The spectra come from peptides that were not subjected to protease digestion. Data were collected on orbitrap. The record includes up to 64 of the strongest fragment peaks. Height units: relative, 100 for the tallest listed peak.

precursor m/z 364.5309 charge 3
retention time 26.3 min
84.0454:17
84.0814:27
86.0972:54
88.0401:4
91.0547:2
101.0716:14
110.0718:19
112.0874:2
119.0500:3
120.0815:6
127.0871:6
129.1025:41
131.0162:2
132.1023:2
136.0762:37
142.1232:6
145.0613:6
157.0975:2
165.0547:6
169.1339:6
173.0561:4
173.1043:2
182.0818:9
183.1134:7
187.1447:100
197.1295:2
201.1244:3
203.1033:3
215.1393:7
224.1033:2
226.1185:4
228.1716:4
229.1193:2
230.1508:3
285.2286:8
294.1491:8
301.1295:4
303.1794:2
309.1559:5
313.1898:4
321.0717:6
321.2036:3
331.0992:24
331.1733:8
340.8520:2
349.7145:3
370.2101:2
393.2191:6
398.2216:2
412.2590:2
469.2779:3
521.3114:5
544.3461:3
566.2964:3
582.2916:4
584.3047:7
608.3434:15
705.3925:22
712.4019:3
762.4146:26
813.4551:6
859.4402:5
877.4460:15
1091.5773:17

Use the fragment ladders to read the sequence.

The precursor m/z of 364.5309 at charge 3+ translates to a neutral mass of 1090.571 Da.

y ions, from the C-terminus, starting at water plus a proton (19.018):
y2 294.1491: +275.1313 = a gap (could be F + Q, or K + M(+15.99), in either order)
y3 393.2191: +99.0700 = V
y4 521.3114: +128.0923 = K
y5 608.3434: +87.0320 = S
y6 705.3925: +97.0491 = P
y7 762.4146: +57.0221 = G
y8 877.4460: +115.0314 = D
Delta mass, final y ion to intact peptide (MH+): 214.13 = a gap (could be L/I + T, in either order)

The steps fix [214.13 Da]DGPSKV[275.1313 Da], where a mass stands for residues that they leave open.

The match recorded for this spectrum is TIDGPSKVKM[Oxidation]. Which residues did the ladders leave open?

The gap of 214.13 is TI, calculated 214.132.
The gap of 275.1313 is KM[Oxidation], calculated 275.130.
The peptide's calculated mass is 1090.569 Da.

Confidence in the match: confident, 99%
Peaks accounted for:
187.1447,a2
86.0972,immonium L/I
84.0814,immonium K-NH3
762.4146,y7
705.3925,y6
1091.5773,precursor
877.4460,y8
608.3434,y5
294.1491,y2
215.1393,b2
145.0613,internal-DG-CO
393.2191,y3
521.3114,y4
859.4402,y8-H2O
88.0401,immonium D
313.1898,internal-PSK
173.0561,internal-DG
228.1716,internal-KV
201.1244,internal-ID-CO
544.3461,y5-CH4SO
230.1508,y2-CH4SO
229.1193,internal-ID
197.1295,b2-H2O
370.2101,internal-GPSK
412.2590,internal-PSKV